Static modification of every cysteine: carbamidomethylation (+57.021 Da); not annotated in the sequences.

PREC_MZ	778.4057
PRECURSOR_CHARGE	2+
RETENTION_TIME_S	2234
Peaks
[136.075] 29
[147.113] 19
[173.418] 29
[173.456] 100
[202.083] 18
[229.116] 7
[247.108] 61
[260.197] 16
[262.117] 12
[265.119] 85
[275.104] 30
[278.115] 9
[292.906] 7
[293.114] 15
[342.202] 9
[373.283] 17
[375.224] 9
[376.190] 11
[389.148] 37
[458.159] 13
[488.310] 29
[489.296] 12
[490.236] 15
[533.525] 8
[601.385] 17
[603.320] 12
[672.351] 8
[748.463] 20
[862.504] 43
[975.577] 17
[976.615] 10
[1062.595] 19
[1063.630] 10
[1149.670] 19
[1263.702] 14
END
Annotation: {"y1 +K": 147.113, "y2 +I": 260.197, "y3 +L": 373.283, "y4 +D": 488.310, "y5 +L": 601.385, "y6 +F": 748.463, "y7 +N": 862.504, "y8 +I": 975.577, "y10 +SS": 1149.670, "y11 +N": 1263.702, "b2 +EY": 293.114, "b2-18": 275.104, "b3-18": 389.148, "a2": 265.119, "internal-NS": 202.083, "internal-NF": 262.117, "internal-YN": 278.115, "internal-LDL": 342.202, "internal-FLD": 376.190, "imm(Y)": 136.075}
Best hit: EYNSSINFLDLIK, secure
Mods: none
Elemental formula: C71H110N16O23
Explained intensity: 59%
Backbone bonds with an ion: 10 of 12
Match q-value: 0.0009
Source protein: 1-deoxy-D-xylulose 5-phosphate reductoisomerase (dxr, Q8R622)
Protein positions: 278-290
Protein's organism: Fusobacterium nucleatum
Precursor neutral mass: 1554.797 Da
Stretches of unproven order: E1-Y2

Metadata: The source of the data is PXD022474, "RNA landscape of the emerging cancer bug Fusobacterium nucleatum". Derived from Fusobacterium nucleatum subsp. nucleatum ATCC 23726. Sample details: strain: ATCC 23726. The proteins were cleaved with trypsin. Instrument used: Orbitrap Fusion. Fragmentation used: HCD.